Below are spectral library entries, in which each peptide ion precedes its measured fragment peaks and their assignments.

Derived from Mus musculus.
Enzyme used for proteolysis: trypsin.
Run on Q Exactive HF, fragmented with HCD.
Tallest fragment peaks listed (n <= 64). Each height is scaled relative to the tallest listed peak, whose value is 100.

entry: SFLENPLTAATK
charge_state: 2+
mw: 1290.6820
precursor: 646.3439
peak_list:
- [120.081, 78, "imm. F"]
- [129.102, 42, "y1-18"]
- [130.065, 37]
- [130.086, 20, "y1-17"]
- [136.075, 45]
- [141.102, 4]
- [147.112, 22, "y1"]
- [155.081, 12]
- [157.133, 6]
- [158.092, 5]
- [159.078, 4]
- [159.091, 22]
- [159.113, 3]
- [162.091, 4]
- [170.060, 6]
- [171.112, 5]
- [173.128, 15]
- [175.118, 33]
- [183.149, 5]
- [185.128, 6]
- [185.165, 4]
- [187.107, 4]
- [197.128, 5, "internal LT-18"]
- [199.069, 4]
- [199.108, 4]
- [199.180, 4]
- [201.123, 13]
- [207.112, 100, "a2"]
- [207.133, 5]
- [212.102, 5, "internal NP"]
- [215.139, 15, "internal LT"]
- [217.133, 29]
- [226.082, 4]
- [229.118, 4]
- [233.165, 4, "internal FL-28"]
- [235.107, 57, "b2"]
- [243.134, 14, "internal LE"]
- [245.127, 34]
- [248.160, 5, "y2"]
- [249.158, 4]
- [258.144, 4]
- [261.124, 4]
- [261.157, 4, "internal FL"]
- [288.202, 6]
- [294.180, 4]
- [304.978, 14]
- [316.166, 4]
- [319.197, 6, "y3"]
- [325.187, 4, "internal NPL"]
- [348.193, 11, "b3"]
- [357.173, 4, "internal LEN"]
- [390.233, 11, "y4"]
- [391.202, 4]
- [447.256, 12]
- [491.279, 14, "y5"]
- [683.407, 4, "y7-18"]
- [690.351, 4]
- [701.418, 38, "y7"]
- [777.379, 4]
- [784.393, 4, "b7-17"]
- [815.456, 19, "y8"]
- [905.438, 5]
- [944.500, 15, "y9"]
- [1057.592, 6, "y10"]
Confidence: 0.99

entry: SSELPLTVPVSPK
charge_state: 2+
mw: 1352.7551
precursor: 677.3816
peak_list:
- [120.081, 25]
- [129.066, 11]
- [129.102, 44, "y1-18"]
- [130.050, 6]
- [130.086, 12, "y1-17"]
- [136.075, 15]
- [147.076, 12, "a2"]
- [147.112, 26, "y1"]
- [157.060, 38, "b2-18"]
- [157.097, 9, "internal SP-28"]
- [159.091, 3]
- [169.134, 6, "internal VP-28"]
- [173.128, 5, "internal TV-28"]
- [175.071, 25, "b2"]
- [175.118, 16]
- [178.134, 3]
- [183.148, 29, "internal LP-28"]
- [185.092, 8, "internal SP"]
- [197.128, 14, "internal VP"]
- [199.071, 11, "internal SE-18"]
- [199.180, 3]
- [201.123, 6, "internal TV"]
- [211.143, 23, "internal LP"]
- [215.138, 11, "internal LT"]
- [217.081, 6, "internal SE"]
- [217.136, 8]
- [218.149, 8]
- [223.154, 26]
- [226.154, 3, "y2-18"]
- [235.118, 6]
- [240.133, 6]
- [243.133, 8, "internal EL"]
- [244.165, 35, "y2"]
- [251.149, 25]
- [258.108, 8]
- [284.160, 11, "internal PVS"]
- [286.102, 100, "b3-18"]
- [294.180, 12, "internal PLT-18"]
- [304.113, 62, "b3"]
- [312.191, 13, "internal PLT"]
- [319.197, 7]
- [330.165, 3, "internal SEL"]
- [331.196, 23, "y3"]
- [361.197, 8]
- [389.201, 3, "a4"]
- [393.249, 14]
- [399.186, 6, "b4-18"]
- [411.258, 9, "internal PLTV"]
- [417.197, 8, "b4"]
- [460.280, 3, "y9-18^2"]
- [469.289, 9, "y9^2"]
- [489.301, 3]
- [513.312, 9]
- [527.317, 86, "y5"]
- [626.385, 11, "y6"]
- [642.349, 3]
- [727.433, 27, "y7"]
- [840.514, 16, "y8"]
- [860.428, 7]
- [924.417, 7]
- [937.567, 99, "y9"]
- [1050.643, 5, "y10"]
- [1105.552, 10]
- [1218.630, 5]
Confidence: 0.99